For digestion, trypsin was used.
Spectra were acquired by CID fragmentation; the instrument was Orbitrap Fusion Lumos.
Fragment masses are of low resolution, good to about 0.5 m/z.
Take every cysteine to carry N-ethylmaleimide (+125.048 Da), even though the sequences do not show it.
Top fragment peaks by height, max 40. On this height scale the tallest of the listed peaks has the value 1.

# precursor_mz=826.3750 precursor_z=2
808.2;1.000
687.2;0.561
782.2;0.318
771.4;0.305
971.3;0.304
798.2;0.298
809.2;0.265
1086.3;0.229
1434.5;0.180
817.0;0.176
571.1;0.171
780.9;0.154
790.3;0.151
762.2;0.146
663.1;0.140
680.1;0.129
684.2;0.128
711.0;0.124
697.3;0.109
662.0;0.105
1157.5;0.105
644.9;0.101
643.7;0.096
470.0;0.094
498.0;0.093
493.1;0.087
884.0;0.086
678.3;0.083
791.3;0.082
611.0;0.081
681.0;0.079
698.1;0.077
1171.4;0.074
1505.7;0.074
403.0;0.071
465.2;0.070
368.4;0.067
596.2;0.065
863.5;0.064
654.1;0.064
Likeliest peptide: YDSEADSISITHDAK
Certainty: 99%
Molecular formula: C69H106N18O29; Backbone bonds with an ion: 10 of 14; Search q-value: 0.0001; Stretches of unproven order: Y1-D2, S7-I8, H12-D13, A14-K15
Identified fragments:
687.2  y(13)++
771.4  y(7)
971.3  y(9)
1086.3  y(10)
1434.5  b(13)
817.0  p-H2O++
571.1  y(5)
663.1  b(6)-H2O
684.2  y(6)
1157.5  y(11)
643.7  y(12)++
470.0  y(4)
678.3  y(13)-H2O++
681.0  b(6)